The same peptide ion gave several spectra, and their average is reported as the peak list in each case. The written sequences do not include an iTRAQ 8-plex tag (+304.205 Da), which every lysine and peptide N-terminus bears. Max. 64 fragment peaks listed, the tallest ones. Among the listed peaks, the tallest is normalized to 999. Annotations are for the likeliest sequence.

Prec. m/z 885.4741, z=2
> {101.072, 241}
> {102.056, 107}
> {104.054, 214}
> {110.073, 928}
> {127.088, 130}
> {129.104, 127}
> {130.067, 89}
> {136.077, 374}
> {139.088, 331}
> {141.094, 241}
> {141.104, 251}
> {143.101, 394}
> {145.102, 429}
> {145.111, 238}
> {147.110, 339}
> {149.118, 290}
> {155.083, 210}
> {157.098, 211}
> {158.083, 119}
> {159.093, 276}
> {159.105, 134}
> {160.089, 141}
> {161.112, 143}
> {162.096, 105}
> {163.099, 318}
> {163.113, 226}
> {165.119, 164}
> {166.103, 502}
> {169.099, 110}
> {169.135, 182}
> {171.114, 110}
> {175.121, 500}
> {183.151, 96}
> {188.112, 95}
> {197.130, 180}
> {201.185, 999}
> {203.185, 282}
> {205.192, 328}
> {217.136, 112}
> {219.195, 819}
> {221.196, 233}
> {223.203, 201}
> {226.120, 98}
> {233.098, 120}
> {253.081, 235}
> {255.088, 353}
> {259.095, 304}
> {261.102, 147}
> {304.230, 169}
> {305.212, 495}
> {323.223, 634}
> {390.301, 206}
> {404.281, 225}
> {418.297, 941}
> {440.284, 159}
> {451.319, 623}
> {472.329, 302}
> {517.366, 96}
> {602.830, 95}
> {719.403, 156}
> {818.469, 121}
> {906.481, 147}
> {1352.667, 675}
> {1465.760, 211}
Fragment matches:
ion	m/z
y1	175.121
y4	472.329
y8	906.481
y12	1352.667
b1	418.297
immonium M	104.054
tag ion	305.212
ID: LPFSDTSMDAIIR (fairly high, 90%)
Backbone bonds with an ion: 4 of 12
Protein: 23S rRNA (guanine(745)-N(1))-methyltransferase (rlmA, P36999)
Position in protein: 142-154
Protein's organism: Escherichia coli
Order not fixed by the main ion series: P2-D5, T6-D9, A10-I12

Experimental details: Origin (species): Escherichia coli. The fragments were produced by HCD.